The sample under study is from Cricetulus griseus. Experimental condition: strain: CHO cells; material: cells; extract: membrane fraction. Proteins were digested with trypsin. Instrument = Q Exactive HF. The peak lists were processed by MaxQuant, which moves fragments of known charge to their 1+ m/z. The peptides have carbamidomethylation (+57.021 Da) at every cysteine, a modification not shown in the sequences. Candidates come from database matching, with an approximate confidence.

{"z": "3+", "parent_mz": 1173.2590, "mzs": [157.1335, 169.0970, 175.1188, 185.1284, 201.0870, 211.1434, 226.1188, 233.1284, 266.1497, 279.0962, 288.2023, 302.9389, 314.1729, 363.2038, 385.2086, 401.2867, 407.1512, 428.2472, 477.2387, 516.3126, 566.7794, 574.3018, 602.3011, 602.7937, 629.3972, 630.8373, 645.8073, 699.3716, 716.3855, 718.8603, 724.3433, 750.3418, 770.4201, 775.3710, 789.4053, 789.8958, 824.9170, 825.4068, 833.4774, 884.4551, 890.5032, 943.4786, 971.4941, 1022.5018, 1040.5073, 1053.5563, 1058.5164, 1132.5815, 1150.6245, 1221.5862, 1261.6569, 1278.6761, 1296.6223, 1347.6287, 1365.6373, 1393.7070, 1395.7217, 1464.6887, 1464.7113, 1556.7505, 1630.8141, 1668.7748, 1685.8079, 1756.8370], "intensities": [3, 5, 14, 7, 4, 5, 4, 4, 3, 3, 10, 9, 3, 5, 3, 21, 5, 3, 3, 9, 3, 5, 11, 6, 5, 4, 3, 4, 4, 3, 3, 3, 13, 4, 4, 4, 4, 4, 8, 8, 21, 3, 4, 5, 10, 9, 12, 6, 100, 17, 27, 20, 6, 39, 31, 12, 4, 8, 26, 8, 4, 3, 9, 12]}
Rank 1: APPPPGGPVNSSYSGVLALAEYDQPYGGFLDILR - 99%
Modified residues: none
Elemental formula: C162H241N39O49
Calculated monoisotopic mass: 3516.7565 Da
Mass error: -0.4 ppm
Measured neutral mass: 3516.755 Da
Annotation:
* 175.12 = y1+
* 288.20 = y2+
* 401.29 = y3+
* 516.31 = y4+
* 629.40 = y5+
* 833.48 = y7+
* 890.50 = y8+
* 1053.56 = y9+
* 1150.62 = y10+
* 1278.68 = y11+
* 1393.71 = y12+
* 1556.75 = y13+
* 1685.81 = y14+
* 1756.84 = y15+
* 169.10 = b2+
* 266.15 = b3+
* 363.20 = b4+
* 574.30 = b7+
* 770.42 = b9+
* 884.46 = b10+
* 971.49 = b11+
* 1058.52 = b12+
* 1221.59 = b13+
* 1365.64 = b15+
* 1464.71 = b16+
* 1261.66 = y11-NH3+
* 630.84 = y11-H2O++
* 1668.77 = y14-NH3+
* 1040.51 = b12-H2O+
* 1347.63 = b15-H2O+
* 1630.81 = b18-H2O+
* 157.13 = internal LA-CO
* 185.13 = internal LA
* 201.09 = internal AE
* 226.12 = internal QP
* 279.10 = internal YD
* 314.17 = internal LAE
* 385.21 = internal ALAE